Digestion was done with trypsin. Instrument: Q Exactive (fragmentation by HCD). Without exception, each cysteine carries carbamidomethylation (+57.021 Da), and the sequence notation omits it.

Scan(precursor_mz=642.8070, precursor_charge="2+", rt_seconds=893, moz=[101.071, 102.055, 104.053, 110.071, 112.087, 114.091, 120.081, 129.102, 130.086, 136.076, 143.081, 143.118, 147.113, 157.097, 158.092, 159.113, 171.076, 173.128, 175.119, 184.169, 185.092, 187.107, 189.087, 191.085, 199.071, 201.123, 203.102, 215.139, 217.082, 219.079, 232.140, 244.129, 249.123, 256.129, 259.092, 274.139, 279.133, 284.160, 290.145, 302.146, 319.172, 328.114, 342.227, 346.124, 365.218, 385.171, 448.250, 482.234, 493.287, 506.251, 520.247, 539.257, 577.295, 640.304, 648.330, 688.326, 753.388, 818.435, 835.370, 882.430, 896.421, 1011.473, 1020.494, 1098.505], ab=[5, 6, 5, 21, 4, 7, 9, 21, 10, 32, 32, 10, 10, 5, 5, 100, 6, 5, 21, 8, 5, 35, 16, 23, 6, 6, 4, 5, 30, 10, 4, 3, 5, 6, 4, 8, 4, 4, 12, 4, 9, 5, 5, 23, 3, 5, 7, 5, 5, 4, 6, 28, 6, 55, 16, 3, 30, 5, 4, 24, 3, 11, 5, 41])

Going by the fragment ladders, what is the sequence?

Neutral precursor mass: 1283.599 Da, from m/z 642.8070 at charge 2+.

Start at 19.018 (water plus a proton) and follow the y series from the C-terminus:
y1 175.119: +156.101 = R
y2 232.140: +57.021 = G
y3 319.172: +87.032 = S
y4 482.234: +163.062 = Y
y5 539.257: +57.023 = G
y6 640.304: +101.047 = T
y7 753.388: +113.084 = L/I
y8 882.430: +129.042 = E
y9 1011.473: +129.043 = E
y10 1098.505: +87.032 = S
Intact peptide (MH+) less the final y ion: 186.10 = tentatively S + V, order unknown

b series, N-terminal residue first, counted from a proton (1.007):
b2 187.107: +186.100 = tentatively S + V, order unknown
b3 274.139: +87.032 = S

So far the sequence reads (186.100 Da)SEELTGYSGR, with masses in place of the unread parts. Mass does not tell L from I, so L stands for either.

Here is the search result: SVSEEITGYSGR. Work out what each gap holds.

186.100 = SV (calculated 186.100)
Whole peptide: calculated 1283.599 Da, measured 1283.599.

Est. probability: 99%
Assignments:
y(1)	175.119
y(2)	232.140
y(3)	319.172
y(4)	482.234
y(5)	539.257
y(6)	640.304
y(7)	753.388
y(8)	882.430
y(9)	1011.473
y(10)	1098.505
b(2)	187.107
b(3)	274.139
y(1)-17	158.092
y(3)-17	302.146
b(3)-18	256.129
b(4)-18	385.171
a(2)	159.113
internal-SE-28	189.087
internal-SE-18	199.071
internal-IT	215.139
internal-SE	217.082
internal-EE	259.092
internal-SEE-18	328.114
internal-SEE	346.124
imm(E)	102.055
imm(R-17)	112.087
imm(Y)	136.076